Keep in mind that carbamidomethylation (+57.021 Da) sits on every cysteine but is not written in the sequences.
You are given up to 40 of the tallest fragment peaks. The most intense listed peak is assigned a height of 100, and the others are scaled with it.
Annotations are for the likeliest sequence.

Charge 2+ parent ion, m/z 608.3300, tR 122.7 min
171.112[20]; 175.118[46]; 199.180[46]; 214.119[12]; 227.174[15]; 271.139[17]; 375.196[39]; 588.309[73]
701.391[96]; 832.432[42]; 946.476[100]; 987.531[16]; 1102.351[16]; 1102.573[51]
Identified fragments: 171.11 [b2]; 175.12 [y1]; 214.12 [int VN]; 271.14 [int GVN]; 375.20 [y3]; 588.31 [y5]; 701.39 [y6]; 832.43 [y7]; 946.48 [y8]; 1102.57 [y10]
Candidate peptides:
* IGVNMINVAER	0.99
Chemical formula: C51H90N16O16S
Theoretical neutral mass: 1214.6441 Da
Neutral mass: 1214.645 Da
Order not fixed by the main ion series: N7-V8, A9-E10

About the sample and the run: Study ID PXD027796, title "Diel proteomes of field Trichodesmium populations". Field populations of the nitrogen-fixing cyanobacterium Trichodesmium were sampled over a diel cycle in the subtropical Atlantic to follow day-night oscillations of the proteome. Colonies were collected in biological triplicate at several time points, and the study asks how photosynthesis and nitrogen fixation can occur together during the day. The protease used was trypsin. Data acquired on Q Exactive HF.